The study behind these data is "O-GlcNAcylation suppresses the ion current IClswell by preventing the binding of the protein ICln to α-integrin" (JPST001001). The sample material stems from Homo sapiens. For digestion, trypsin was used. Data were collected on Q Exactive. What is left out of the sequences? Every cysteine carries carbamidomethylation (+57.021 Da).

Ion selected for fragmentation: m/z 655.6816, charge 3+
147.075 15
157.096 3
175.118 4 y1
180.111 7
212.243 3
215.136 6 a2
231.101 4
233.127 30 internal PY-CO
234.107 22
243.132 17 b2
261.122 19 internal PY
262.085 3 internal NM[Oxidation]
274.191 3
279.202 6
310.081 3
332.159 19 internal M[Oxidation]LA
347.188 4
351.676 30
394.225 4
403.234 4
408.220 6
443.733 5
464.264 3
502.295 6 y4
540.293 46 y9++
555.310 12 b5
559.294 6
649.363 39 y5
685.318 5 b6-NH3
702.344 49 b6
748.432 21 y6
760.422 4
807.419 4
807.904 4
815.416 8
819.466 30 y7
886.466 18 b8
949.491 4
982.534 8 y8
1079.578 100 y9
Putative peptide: IEVVNM[Oxidation]LAPYAVFDIVR (confident)
Monoisotopic mass: 1964.0441 Da
Intensity explained: 74%
Cleavages seen: 10 of 16
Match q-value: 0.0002
Source protein: Erlin-1 (ERLIN1, O75477)
Organism: Homo sapiens
Neutral mass: 1964.023 Da
Residues the ladder does not order: I1-E2, V3-N5, L7-A8, D14-V16